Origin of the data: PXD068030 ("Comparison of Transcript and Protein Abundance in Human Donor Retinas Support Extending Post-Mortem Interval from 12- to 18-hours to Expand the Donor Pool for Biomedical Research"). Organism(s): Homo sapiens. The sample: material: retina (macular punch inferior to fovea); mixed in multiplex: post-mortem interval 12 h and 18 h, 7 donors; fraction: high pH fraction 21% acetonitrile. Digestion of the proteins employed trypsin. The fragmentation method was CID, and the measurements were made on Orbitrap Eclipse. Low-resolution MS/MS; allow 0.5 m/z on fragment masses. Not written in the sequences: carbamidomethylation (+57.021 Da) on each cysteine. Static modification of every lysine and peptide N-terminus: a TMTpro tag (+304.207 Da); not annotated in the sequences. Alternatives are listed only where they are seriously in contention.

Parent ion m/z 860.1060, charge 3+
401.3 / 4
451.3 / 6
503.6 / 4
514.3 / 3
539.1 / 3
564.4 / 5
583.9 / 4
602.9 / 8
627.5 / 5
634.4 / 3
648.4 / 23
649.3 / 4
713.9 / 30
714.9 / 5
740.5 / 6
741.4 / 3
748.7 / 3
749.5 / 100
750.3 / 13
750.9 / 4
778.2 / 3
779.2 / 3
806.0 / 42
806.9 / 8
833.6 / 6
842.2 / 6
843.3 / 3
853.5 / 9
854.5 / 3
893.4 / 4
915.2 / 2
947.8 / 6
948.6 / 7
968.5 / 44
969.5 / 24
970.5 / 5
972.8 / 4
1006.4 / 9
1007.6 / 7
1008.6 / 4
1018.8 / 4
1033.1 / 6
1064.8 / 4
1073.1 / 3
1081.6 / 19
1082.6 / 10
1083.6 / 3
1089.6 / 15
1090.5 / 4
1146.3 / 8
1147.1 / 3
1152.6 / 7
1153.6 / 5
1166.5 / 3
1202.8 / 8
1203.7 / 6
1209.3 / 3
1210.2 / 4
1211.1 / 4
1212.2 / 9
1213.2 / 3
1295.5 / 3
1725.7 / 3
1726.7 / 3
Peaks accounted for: 401.3 y3 | 514.3 y4 | 627.5 y5 | 853.5 y7 | 968.5 y8 | 1081.6 y9 | 1152.6 y10 | 893.4 b6 | 1006.4 b7 | 1166.5 b8 | 1295.5 b9 | 648.4 b9++ | 713.9 b10++ | 749.5 b11++ | 806.0 b12++ | 1725.7 b13 | 1033.1 b16++ | 1089.6 b17++ | 1146.3 b18++ | 1202.8 b19++ | 854.5 y7 13C | 969.5 y8 13C | 1007.6 b7 13C | 1082.6 y9 13C | 1153.6 y10 13C | 1726.7 b13 13C
Call: GEASEDLCEMALDPELLLLR [high]
Modifications: only the fixed ones
Theoretical neutral mass: 2577.2991 Da
Bond coverage: 13 of 19
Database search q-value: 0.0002
Species: Homo sapiens
Measured neutral mass: 2577.296 Da
Residues whose order the peaks leave open: G1-D6, P14-E15